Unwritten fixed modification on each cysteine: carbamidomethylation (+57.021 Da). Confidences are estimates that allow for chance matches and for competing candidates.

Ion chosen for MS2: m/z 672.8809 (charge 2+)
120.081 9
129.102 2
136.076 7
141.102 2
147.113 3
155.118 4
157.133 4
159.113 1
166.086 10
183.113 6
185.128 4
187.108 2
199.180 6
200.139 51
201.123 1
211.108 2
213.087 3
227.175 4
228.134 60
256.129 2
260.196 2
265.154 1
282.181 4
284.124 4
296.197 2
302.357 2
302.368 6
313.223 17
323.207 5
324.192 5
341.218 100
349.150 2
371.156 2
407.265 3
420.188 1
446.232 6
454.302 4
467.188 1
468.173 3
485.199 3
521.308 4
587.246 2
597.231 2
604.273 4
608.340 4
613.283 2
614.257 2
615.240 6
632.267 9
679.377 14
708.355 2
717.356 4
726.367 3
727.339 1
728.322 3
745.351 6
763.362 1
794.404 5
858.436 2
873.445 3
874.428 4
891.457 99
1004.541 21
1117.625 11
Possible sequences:
1. NLLIPDASNFLK (prob. 99%)
Elemental formula: C62H101N15O18
Theoretical neutral mass: 1343.7449 Da
Error: +1.7 ppm
Share of listed intensity explained: 82%
Bond coverage: 10 of 11
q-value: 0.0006
Assignments:
| m/z | ion |
|---|---|
| 341.218 | b3 |
| 891.457 | y8 |
| 228.134 | b2 |
| 200.139 | a2 |
| 1004.541 | y9 |
| 313.223 | a3 |
| 679.377 | y6 |
| 1117.625 | y10 |
| 632.267 | int(PDASNF) |
| 120.081 | immonium F |
| 446.232 | y8++ |
| 199.180 | int(LL-CO) |
| 323.207 | b3-H2O |
| 324.192 | b3-NH3 |
| 794.404 | y7 |
| 521.308 | y4 |
| 227.175 | int(LL) |
| 608.340 | y5 |
| 454.302 | b4 |
| 284.124 | int(PDA) |
| 874.428 | y8-NH3 |
| 873.445 | y8-H2O |
| 485.199 | int(PDASN) |
| 147.113 | y1 |
| 407.265 | y3 |
| 213.087 | int(PD) |
| 349.150 | int(SNF) |
| 371.156 | int(PDAS) |
| 211.108 | b2-NH3 |
| 260.196 | y2 |
| 129.102 | y1-H2O |
| 420.188 | int(ASNF) |

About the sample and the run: The sample material stems from Legionella pneumophila. Protein digestion was performed with trypsin. Instrument: Q Exactive; fragmentation: HCD.